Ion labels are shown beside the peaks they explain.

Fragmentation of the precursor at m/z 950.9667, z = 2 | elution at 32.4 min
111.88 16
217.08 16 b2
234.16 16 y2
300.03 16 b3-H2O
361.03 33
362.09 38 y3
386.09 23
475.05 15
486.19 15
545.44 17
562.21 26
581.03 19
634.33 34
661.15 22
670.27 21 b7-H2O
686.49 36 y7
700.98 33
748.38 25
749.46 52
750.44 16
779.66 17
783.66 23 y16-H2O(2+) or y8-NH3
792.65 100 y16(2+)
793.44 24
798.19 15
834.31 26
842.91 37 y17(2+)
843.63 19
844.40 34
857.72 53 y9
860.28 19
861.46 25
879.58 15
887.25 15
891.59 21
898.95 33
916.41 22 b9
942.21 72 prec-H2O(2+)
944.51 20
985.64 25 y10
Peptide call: TDTPSDADLKGNPGIGQSK
Probability correct: 0.90
Other candidates: nothing close
Modified residues: none
Explained intensity: 43%
Backbone bonds with an ion: 7 of 18
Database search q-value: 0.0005

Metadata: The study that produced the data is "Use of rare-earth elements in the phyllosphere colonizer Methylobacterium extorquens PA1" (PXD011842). The sample derives from Methylorubrum extorquens PA1. Experimental condition: strain: PA1; material: bacterial cells. Peptides were generated by digestion with trypsin. Instrument and fragmentation method: Orbitrap Fusion, HCD. Fragments were measured at unit resolution, so match them within 0.5 m/z.